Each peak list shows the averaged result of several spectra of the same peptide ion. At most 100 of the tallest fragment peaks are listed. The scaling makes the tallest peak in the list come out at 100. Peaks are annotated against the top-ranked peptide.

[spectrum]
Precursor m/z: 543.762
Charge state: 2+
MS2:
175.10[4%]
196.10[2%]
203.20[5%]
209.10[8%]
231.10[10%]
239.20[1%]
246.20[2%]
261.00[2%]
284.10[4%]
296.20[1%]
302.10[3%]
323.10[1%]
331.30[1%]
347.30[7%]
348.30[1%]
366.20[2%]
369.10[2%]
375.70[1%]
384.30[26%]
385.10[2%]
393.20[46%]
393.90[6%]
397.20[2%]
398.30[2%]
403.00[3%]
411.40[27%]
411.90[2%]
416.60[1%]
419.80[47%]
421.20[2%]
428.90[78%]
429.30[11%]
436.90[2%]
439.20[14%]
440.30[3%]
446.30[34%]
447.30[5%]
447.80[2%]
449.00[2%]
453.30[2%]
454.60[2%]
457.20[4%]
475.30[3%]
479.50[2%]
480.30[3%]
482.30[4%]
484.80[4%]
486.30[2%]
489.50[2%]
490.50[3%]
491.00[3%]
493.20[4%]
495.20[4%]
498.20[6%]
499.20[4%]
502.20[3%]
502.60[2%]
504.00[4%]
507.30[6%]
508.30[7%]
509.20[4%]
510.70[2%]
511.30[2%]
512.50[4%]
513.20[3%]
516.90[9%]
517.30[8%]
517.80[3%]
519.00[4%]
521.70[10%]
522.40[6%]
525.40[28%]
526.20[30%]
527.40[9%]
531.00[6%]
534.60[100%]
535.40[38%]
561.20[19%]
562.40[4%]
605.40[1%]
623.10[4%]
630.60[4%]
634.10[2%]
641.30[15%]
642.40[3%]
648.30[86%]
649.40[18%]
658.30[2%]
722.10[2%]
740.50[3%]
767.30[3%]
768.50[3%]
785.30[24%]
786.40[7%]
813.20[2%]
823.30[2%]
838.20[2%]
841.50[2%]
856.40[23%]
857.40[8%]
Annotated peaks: 534.60 -> precursor-H2O^2+, 648.30 -> y6, 428.90 -> y8^2+, 419.80 -> y8-H2O^2+, 393.20 -> y7^2+, 446.30 -> y4, 526.20 -> b5, 384.30 -> y7-H2O^2+, 785.30 -> y7, 856.40 -> y8, 561.20 -> y5, 649.40 -> y6 iso1, 641.30 -> b6, 439.20 -> b4, 231.10 -> b2, 857.40 -> y8 iso1, 786.40 -> y7 iso1, 347.30 -> y3, 447.30 -> y4 iso1, 175.10 -> y1, 284.10 -> b3-H2O, 642.40 -> b6 iso1, 302.10 -> b3, 440.30 -> b4 iso1, 421.20 -> b4-H2O, 246.20 -> y2
Ranking:
* TEAHSDVTAR (0.99)
Mods: none | Elemental formula: C43H71N15O18 | Theoretical neutral mass: 1085.5102 Da | Bond coverage: 8 of 9 | Order not fixed by the main ion series: T1-E2

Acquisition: The biological source of the sample is Schizosaccharomyces pombe. The fragments were produced by CID. Fragment masses are of low resolution, good to about 0.5 m/z.